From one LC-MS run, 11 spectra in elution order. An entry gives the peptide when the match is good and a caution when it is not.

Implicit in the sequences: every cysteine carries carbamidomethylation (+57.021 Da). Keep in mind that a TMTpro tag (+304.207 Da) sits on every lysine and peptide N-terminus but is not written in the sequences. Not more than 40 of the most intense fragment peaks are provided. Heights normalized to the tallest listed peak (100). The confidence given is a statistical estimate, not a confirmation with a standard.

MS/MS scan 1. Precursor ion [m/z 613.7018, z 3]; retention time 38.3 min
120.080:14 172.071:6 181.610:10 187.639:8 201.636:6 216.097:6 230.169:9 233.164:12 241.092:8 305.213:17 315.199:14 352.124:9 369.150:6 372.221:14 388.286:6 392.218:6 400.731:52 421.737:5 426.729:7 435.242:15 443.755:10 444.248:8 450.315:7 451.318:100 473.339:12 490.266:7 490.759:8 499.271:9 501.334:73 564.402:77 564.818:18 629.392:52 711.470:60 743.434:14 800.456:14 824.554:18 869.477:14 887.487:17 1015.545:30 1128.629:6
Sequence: PVQNGSQLFIK
Confidence: 0.99
Share of listed intensity explained: 68%
Measured neutral mass: 1838.084 Da
Interpreted peaks:
y1 451.318
y2 564.402
y3 711.470
y4 824.554
b2 501.334
b3 629.392
b4 743.434
b5 800.456
b6 887.487
b7 1015.545
b8 1128.629
b6-H2O 869.477
a2 473.339
NG internal 172.071
SQ internal 216.097
Imm-F 120.080
tag ion 305.213

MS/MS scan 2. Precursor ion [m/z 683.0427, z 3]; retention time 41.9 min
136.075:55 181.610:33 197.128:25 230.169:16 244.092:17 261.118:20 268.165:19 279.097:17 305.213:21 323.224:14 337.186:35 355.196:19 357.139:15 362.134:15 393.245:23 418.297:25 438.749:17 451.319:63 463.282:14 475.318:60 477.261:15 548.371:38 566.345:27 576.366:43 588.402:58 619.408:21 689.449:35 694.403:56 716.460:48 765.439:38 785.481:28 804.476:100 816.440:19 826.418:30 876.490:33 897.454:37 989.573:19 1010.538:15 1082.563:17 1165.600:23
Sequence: ASLLDYDTVAGADK
Confidence: 0.99
Share of listed intensity explained: 46%
Measured neutral mass: 2046.106 Da
Interpreted peaks:
y1 451.319
y2 566.345
y4 694.403
y5 765.439
b2 463.282
b3 576.366
b4 689.449
b5 804.476
b7 1082.563
b8-H2O 1165.600
a3 548.371
GAD internal 244.092
DY internal 279.097
Imm-Y 136.075
tag ion 305.213

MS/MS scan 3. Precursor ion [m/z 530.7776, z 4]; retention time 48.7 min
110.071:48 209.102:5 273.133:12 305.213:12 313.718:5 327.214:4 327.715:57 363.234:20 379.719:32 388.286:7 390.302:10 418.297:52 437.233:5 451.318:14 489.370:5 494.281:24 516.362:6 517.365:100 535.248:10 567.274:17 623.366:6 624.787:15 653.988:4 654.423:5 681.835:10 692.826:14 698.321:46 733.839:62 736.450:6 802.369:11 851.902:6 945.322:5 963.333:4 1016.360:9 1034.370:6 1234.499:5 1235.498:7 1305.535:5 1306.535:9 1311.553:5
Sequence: IVHAFDMEDLGDK with a sodium ion in place of a proton (+21.982 Da) (unlocalised)
Confidence: 0.90
Measured neutral mass: 2119.081 Da
Interpreted peaks:
y1 451.318
y3 623.366
y4 736.450
y5²⁺ 437.233
y7²⁺ 567.274
y8²⁺ 624.787
y9²⁺ 698.321
y10²⁺ 733.839
y11²⁺ 802.369
y11³⁺ 535.248
y12²⁺ 851.902
b1 418.297
b2 517.365
b3 654.423
b3²⁺ 327.715
b4²⁺ 363.234
b6²⁺ 494.281
b9²⁺ 692.826
a1 390.302
a2 489.370
HA internal 209.102
Imm-H 110.071
tag ion 305.213

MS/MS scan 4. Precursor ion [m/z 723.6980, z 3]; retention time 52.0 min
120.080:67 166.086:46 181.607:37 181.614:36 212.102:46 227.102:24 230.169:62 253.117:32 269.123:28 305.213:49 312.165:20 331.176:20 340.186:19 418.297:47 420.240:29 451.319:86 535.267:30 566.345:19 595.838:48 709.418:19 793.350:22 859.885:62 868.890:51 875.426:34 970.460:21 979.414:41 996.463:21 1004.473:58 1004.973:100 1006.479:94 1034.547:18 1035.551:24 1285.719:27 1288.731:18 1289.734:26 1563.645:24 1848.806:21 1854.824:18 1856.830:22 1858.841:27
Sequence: no confident match
Measured neutral mass: 2168.072 Da

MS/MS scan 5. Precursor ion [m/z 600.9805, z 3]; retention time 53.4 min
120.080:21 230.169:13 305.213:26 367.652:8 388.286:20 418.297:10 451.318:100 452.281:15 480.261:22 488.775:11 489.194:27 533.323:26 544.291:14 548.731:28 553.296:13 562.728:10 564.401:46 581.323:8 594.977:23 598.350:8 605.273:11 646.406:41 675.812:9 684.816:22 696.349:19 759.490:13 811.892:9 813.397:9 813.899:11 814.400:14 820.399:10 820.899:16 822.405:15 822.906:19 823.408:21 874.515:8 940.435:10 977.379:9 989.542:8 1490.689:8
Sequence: none found
Measured neutral mass: 1799.920 Da

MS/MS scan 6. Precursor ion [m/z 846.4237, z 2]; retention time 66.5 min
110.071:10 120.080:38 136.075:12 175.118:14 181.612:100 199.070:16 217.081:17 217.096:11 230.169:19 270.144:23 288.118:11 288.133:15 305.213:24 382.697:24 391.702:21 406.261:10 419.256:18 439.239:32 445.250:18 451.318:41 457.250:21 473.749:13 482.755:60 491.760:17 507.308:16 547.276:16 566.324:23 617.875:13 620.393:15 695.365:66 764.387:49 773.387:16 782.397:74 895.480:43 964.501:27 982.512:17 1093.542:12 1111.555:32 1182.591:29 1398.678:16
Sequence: NFESLSEAFSVAS
Confidence: 0.99
Share of listed intensity explained: 49%
Measured neutral mass: 1690.833 Da
Interpreted peaks:
b1 419.256
b2 566.324
b3 695.365
b4 782.397
b5 895.480
b6 982.512
b7 1111.555
b8 1182.591
b4-H2O 764.387
b6-H2O 964.501
b7-H2O 1093.542
b10-H2O 1398.678
ES-H2O internal 199.070
ES internal 217.081
SEA internal 288.118
Imm-F 120.080
tag ion 305.213

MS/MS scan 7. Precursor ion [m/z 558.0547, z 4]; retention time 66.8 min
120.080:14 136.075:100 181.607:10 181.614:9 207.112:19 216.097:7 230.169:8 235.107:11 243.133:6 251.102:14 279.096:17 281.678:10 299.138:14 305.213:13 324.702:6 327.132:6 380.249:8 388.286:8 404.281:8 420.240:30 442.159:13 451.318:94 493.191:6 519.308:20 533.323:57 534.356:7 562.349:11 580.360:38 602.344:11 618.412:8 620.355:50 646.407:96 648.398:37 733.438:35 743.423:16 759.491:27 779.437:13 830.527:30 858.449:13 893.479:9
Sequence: DLLIAYYDVDYEK selected as M+1
Confidence: 0.99
Share of listed intensity explained: 71%
Measured neutral mass: 2228.190 Da (M+1 peak)
Interpreted peaks:
y1 451.318
y2 580.360
y3 743.423
y4 858.449
b1 420.240
b2 533.323
b3 646.407
b4 759.491
b5 830.527
y2-H2O 562.349
y2-H2O²⁺ 281.678
a3 618.412
AY-CO internal 207.112
AY internal 235.107
YD-CO internal 251.102
YD internal 279.096
YY-CO internal 299.138
YY internal 327.132
YYD internal 442.159
YDVD internal 493.191
Imm-Y 136.075
tag ion 305.213

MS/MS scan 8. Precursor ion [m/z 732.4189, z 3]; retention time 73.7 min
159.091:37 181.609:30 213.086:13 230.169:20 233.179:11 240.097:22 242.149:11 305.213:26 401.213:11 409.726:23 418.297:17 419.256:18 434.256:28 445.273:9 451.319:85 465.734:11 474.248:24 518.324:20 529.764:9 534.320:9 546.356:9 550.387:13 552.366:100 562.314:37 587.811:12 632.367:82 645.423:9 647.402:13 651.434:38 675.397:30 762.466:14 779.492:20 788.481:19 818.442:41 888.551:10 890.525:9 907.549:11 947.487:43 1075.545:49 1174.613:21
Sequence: NVNWEQVIQQVTK selected as M+1
Confidence: 0.99
Share of listed intensity explained: 63%
Measured neutral mass: 2194.235 Da (M+1 peak)
Interpreted peaks:
y1 451.319
y2 552.366
y3 651.434
y4 779.492
y5 907.549
b1 419.256
b2 518.324
b3 632.367
b4 818.442
b5 947.487
b6 1075.545
b7 1174.613
y4-NH3 762.466
y5-NH3 890.525
y5-H2O²⁺ 445.273
IQ internal 242.149
Imm-W 159.091
tag ion 305.213

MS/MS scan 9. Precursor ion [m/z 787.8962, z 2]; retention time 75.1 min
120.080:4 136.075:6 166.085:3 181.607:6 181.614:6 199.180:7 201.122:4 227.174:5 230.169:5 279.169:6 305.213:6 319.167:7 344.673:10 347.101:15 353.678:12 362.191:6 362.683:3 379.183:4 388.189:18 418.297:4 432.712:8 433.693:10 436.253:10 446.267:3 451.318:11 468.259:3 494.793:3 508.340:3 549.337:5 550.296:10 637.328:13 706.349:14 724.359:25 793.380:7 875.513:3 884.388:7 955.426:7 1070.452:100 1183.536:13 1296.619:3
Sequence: MNSSCADILLF
Confidence: 0.99
Share of listed intensity explained: 63%
Measured neutral mass: 1573.778 Da
Interpreted peaks:
y1 166.085
y2 279.169
b1 436.253
b2 550.296
b3 637.328
b4 724.359
b5 884.388
b6 955.426
b7 1070.452
b8 1183.536
b9 1296.619
b4-H2O 706.349
IL-CO internal 199.180
IL internal 227.174
CAD internal 347.101
Imm-F 120.080
tag ion 305.213

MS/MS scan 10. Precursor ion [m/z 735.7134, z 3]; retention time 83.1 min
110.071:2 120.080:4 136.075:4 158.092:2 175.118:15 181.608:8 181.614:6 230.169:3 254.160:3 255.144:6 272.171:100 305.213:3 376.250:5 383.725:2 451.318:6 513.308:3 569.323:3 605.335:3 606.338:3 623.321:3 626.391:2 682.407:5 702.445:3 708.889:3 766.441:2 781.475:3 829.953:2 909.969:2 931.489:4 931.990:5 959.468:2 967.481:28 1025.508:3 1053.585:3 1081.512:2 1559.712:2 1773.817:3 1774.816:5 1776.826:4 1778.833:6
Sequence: AHLLAEVIENLECDPR with a sodium ion in place of a proton (+21.982 Da) (unlocalised)
Confidence: 0.90
Measured neutral mass: 2204.118 Da
Interpreted peaks:
y1 175.118
y2 272.171
b1 376.250
b2 513.308
b3 626.391
b10²⁺ 708.889
b12²⁺ 829.953
b13²⁺ 909.969
b14²⁺ 967.481
y1-NH3 158.092
y2-H2O 254.160
y2-NH3 255.144
Imm-H 110.071
tag ion 305.213

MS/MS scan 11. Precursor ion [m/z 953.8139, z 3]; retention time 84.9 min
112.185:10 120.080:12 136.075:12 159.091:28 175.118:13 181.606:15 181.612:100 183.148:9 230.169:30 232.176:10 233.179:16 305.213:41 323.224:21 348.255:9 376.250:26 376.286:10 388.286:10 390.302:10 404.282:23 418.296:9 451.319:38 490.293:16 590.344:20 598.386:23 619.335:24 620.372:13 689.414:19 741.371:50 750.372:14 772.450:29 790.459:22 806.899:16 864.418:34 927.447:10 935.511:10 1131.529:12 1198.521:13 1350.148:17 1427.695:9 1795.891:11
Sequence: ANEMNISPASLASLYEEDFK with a sodium ion in place of a proton (+21.982 Da); the site is not settled
Confidence: 0.40
Measured neutral mass: 2858.420 Da
Interpreted peaks:
y1 451.319
y2 598.386
y9 1427.695
y13 1795.891
b1 376.250
b2 490.293
b3 619.335
b4 750.372
b5 864.418
a1 348.255
Imm-F 120.080
Imm-Y 136.075
tag ion 305.213

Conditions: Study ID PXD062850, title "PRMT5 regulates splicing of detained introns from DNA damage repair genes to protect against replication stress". Derived from Homo sapiens. Sample conditions: material: Merkel cell carcinoma cells. Proteolytic enzyme: trypsin. The spectra come from Orbitrap Eclipse, and fragmentation was by HCD.